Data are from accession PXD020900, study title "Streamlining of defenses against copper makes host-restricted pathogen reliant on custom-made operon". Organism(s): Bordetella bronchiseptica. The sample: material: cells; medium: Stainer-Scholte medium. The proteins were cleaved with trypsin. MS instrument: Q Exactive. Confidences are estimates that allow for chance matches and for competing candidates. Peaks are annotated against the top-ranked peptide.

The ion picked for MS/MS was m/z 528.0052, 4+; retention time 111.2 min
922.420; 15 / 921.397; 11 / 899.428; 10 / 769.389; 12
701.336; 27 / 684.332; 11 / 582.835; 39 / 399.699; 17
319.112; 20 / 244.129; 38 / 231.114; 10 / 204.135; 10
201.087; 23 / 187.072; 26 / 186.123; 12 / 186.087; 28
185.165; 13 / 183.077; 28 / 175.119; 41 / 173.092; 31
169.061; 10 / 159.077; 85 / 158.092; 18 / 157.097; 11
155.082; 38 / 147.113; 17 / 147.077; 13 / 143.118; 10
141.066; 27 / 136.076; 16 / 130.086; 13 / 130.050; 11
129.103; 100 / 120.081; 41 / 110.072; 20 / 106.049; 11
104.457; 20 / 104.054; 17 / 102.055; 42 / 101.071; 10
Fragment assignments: 175.119 (y1 +R), 582.835 (y10(2+)), 769.389 (y13(2+) +EED), 187.072 (b2 +DA), 158.092 (y1-17), 169.061 (b2-18), 159.077 (a2), 101.071 (immonium Q), 102.055 (immonium E), 110.072 (immonium H)
Candidates, best first:
* DAEANAEEDHRLAELAQAR (prob. 60%)
Precursor neutral mass: 2107.992 Da